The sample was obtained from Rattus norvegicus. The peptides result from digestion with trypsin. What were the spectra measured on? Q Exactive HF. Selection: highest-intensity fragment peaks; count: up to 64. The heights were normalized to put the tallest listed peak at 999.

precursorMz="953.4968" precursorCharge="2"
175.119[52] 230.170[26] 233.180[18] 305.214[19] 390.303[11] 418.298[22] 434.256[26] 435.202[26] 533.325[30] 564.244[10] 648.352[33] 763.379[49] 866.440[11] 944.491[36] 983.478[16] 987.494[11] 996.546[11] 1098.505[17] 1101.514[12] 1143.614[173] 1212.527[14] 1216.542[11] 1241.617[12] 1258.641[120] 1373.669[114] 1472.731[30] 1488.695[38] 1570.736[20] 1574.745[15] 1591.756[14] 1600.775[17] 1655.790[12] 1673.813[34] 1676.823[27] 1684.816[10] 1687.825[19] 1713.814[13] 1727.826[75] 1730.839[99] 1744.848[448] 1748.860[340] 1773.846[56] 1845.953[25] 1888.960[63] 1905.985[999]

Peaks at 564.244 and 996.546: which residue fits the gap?
Measured gap 432.302 versus residue mass 432.302: a match to lysine (K) with a TMTpro tag.

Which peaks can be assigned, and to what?
175.119 [y1 +R] | 435.202 [y3 +ME] | 564.244 [y4 +E] | 996.546 [y5 +K(tmtpro)] | 1143.614 [y6 +F] | 1258.641 [y7 +D] | 1373.669 [y8 +D] | 1488.695 [y9 +D] | 418.298 [b1 +(tmtpro)-L] | 533.325 [b2 +D] | 648.352 [b3 +D] | 763.379 [b4 +D] | 866.440 [b9++] | 1241.617 [y7-NH3] | 390.303 [a1] | 944.491 [p-H2O++] | 1905.985 [p] | 305.214 [intact tag]

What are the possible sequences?
(tmtpro)-LDDDFK(tmtpro)EMER
How sure: 0.99

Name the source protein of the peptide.
Endophilin-A1 (Sh3gl2, O35179), residues 29 to 38.

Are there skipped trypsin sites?
The chain stayed uncut after K6, which makes 1.

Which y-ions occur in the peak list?
y1, y3, y4, y5, y6, y7, y8 and y9.